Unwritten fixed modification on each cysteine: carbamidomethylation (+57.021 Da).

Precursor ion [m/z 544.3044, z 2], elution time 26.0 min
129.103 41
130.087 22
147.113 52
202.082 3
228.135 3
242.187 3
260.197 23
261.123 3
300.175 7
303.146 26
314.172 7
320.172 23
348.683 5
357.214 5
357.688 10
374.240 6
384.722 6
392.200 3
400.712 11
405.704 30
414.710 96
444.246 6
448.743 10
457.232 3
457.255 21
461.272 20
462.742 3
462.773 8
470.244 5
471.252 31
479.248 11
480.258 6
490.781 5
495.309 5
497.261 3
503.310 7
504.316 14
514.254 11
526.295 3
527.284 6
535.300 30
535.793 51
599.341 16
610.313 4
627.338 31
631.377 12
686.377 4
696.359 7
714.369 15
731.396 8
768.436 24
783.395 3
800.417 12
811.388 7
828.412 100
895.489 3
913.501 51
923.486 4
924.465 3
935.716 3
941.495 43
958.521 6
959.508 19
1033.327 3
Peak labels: y1 at 147.113; y2 at 260.197; y3 at 374.240; y4 at 461.272; y6 at 631.377; y7 at 768.436; y7^2 at 384.722; y8^2 at 462.773; b2 at 320.172; b3 at 457.232; b4 at 514.254; b5 at 627.338; b5^2 at 314.172; b6 at 714.369; b6^2 at 357.688; b7 at 828.412; b7^2 at 414.710; b8 at 941.495; b8^2 at 471.252; y1-18 at 129.103; y1-17 at 130.087; y2-18 at 242.187; y3-17 at 357.214; y4-17 at 444.246; b2-17 at 303.146; b5-17 at 610.313; b6-18 at 696.359; b6-18^2 at 348.683; b7-17 at 811.388; b7-18^2 at 405.704; b8-18 at 923.486; b8-17 at 924.465; b8-17^2 at 462.742; a5 at 599.341; a6 at 686.377; a7 at 800.417; a8 at 913.501; parent-18^2 at 535.300; parent-17^2 at 535.793; SN internal at 202.082; NL internal at 228.135
What it could be: {"YRHGISNLK": "99%"}
Mods: none
Elemental formula: C48H78N16O13
Theoretical neutral mass: 1086.5934 Da
Backbone bonds with an ion: 8 of 8
Residues whose order the peaks leave open: none

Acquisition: The proteins had been digested by trypsin. Acquired on Q Exactive HF.